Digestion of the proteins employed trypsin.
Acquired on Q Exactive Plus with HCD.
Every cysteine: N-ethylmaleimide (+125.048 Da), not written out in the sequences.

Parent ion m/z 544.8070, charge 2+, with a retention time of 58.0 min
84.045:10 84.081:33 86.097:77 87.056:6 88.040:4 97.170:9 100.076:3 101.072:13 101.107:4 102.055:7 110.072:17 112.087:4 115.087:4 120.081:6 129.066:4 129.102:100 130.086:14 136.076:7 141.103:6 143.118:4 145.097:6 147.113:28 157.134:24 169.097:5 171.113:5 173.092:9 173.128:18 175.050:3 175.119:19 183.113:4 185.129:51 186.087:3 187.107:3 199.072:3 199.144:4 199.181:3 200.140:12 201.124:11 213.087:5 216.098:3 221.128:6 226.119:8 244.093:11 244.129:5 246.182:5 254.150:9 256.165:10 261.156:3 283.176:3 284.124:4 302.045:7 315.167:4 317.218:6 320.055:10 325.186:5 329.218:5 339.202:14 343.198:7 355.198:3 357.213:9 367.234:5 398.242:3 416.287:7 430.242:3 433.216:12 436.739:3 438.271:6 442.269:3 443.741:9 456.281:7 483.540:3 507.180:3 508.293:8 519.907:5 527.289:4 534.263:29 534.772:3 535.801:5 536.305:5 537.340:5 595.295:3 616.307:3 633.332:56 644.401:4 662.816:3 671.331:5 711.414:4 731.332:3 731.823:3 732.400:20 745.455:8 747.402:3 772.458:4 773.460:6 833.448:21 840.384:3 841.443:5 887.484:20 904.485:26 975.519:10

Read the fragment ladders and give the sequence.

The precursor at m/z 544.8070, charge 2+, has a neutral mass of 1087.599 Da.

The y series is read from the C-terminus and starts from water plus a proton (19.018):
y1 175.119: +156.101 = R
y(n) 433.216: +258.097 = a mass that would fit E + E
y(n) 534.263: +101.047 = T
y(n) 633.332: +99.069 = V
y(n) 732.400: +99.068 = V
y(n) 833.448: +101.048 = T
y(n) 904.485: +71.037 = A
y(n) 975.519: +71.034 = A
The last y ion falls 113.09 short of MH+, which corresponds to L/I

Series: b; read from: N-terminus; start: a proton (1.007):
b2 185.129: +184.122 = possibly A + L/I
b3 256.165: +71.036 = A
b4 357.213: +101.048 = T
b5 456.281: +99.068 = V

Partial sequence: LAATVVT[258.097 Da]R. Any L could be I.

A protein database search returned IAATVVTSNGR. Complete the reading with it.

258.097 Da is SNG, whose residues add up to 258.096.
Calculated mass 1087.599 Da; observed 1087.599 Da.

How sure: 0.99
Fragment assignments: 86.097 imm L/I, 633.332 y6, 185.129 b2, 534.263 y5, 904.485 y9, 157.134 a2, 833.448 y8, 732.400 y7, 175.119 y1, 173.128 TV-CO internal, 339.202 b4-H2O, 433.216 y4, 201.124 TV internal, 256.165 b3, 975.519 y10, 357.213 b4, 443.741 y9-H2O²⁺, 173.092 AT internal, 226.119 AAT-H2O internal, 456.281 b5, 343.198 AATV internal, 87.056 imm N, 438.271 b5-H2O, 145.097 AT-CO internal, 536.305 parent-H2O²⁺ iso1, 244.129 AAT internal, 329.218 a4, 535.801 parent-H2O²⁺, 537.340 b6-H2O, 112.087 imm R-NH3, 199.144 VV internal, 183.113 TV-H2O internal, 616.307 y6-NH3